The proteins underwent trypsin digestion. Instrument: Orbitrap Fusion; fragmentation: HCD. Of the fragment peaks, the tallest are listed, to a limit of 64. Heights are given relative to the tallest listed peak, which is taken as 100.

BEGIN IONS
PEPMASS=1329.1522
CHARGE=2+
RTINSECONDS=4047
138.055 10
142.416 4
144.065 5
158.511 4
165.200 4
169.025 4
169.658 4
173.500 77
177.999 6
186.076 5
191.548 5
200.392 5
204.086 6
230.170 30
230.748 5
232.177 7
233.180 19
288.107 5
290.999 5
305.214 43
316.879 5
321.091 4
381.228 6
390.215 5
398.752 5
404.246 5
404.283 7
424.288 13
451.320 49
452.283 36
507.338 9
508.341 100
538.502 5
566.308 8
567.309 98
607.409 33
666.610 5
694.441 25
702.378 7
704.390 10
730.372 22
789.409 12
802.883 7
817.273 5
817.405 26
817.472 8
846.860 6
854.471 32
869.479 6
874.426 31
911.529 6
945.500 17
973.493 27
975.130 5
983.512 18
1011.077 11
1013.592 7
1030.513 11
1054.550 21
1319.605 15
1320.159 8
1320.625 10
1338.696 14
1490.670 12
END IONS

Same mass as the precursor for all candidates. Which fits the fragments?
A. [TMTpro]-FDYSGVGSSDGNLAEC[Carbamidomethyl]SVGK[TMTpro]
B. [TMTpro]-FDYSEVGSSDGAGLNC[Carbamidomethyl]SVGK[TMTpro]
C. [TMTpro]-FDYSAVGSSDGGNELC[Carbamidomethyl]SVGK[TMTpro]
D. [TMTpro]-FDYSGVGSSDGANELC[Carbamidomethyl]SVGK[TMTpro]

A; [TMTpro]-FDYSGVGSSDGNLAEC[Carbamidomethyl]SVGK[TMTpro]. b and y ions with a match: 17 for A, 9 for B, 9 for C and 14 for D.

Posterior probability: 99%
Peak identities: 305.214 intact tag, 424.288 a1, 451.320 y1, 452.283 b1, 508.341 y2, 567.309 b2, 607.409 y3, 694.441 y4, 702.378 a3, 730.372 b3, 789.409 a4, 817.405 b4, 854.471 y5, 874.426 b5, 945.500 a6, 973.493 b6, 983.512 y6, 1030.513 b7, 1054.550 y7, 1319.605 b10, 1320.159 precursor-H2O(2+), 1338.696 y10, 1490.670 b12